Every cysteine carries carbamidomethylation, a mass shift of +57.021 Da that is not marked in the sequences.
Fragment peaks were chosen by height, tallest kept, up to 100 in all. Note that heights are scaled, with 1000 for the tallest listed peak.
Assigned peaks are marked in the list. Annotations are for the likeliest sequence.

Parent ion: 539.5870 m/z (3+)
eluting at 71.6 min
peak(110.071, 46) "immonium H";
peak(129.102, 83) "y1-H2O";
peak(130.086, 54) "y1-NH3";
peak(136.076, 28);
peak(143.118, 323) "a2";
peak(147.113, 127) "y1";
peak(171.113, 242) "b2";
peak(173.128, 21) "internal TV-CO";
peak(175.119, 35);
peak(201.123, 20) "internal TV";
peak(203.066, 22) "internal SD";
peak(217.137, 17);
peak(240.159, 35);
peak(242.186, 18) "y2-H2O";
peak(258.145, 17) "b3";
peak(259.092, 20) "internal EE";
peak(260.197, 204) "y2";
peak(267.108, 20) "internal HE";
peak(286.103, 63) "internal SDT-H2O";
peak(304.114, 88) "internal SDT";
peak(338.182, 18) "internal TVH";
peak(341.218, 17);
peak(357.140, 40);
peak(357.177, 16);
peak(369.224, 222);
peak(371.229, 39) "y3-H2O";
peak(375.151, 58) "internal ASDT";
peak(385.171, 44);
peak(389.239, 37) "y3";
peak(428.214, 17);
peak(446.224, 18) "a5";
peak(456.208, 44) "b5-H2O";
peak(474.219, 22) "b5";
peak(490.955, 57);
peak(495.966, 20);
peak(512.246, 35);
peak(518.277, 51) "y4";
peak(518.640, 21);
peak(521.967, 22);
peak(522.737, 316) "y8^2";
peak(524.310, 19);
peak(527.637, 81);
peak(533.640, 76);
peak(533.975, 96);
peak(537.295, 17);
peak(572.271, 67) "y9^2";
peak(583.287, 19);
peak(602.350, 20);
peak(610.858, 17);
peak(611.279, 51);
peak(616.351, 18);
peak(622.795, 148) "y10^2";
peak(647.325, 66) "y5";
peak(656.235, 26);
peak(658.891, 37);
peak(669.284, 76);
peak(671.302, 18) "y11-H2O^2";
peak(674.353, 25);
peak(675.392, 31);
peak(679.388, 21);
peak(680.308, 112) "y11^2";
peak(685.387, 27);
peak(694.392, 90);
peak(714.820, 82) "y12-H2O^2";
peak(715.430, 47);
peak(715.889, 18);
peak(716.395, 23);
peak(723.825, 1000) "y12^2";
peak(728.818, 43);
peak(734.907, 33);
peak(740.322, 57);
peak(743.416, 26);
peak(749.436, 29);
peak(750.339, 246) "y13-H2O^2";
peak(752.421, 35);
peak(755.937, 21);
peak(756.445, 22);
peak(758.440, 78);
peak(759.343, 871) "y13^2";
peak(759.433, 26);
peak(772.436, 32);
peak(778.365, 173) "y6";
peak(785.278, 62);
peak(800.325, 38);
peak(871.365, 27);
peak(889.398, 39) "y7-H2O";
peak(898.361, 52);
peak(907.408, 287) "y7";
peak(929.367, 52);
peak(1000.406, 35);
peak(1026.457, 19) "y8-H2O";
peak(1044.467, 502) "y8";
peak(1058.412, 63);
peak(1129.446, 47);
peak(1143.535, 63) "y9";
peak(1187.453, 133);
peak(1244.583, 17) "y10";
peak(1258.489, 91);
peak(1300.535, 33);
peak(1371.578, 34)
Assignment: VASDTVHEMEEELK
Certainty: 0.99
Alternative assignments: none close
Modifications: none
Precursor mass error: -0.5 ppm
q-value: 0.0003
Source protein: Structural maintenance of chromosomes protein 4 (SMC4, Q12267)
Protein positions: 867-880
Observed mass: 1615.739 Da

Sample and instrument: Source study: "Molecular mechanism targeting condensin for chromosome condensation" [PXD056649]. The sample derives from Saccharomyces cerevisiae. Conditions of this sample: material: recombinant full-length Sgo1 with condensin holo-complex; treatment: BS3 crosslinking; extract: gel band, GluC then trypsin digest. For digestion, trypsin was used. Instrument used: Orbitrap Fusion Lumos.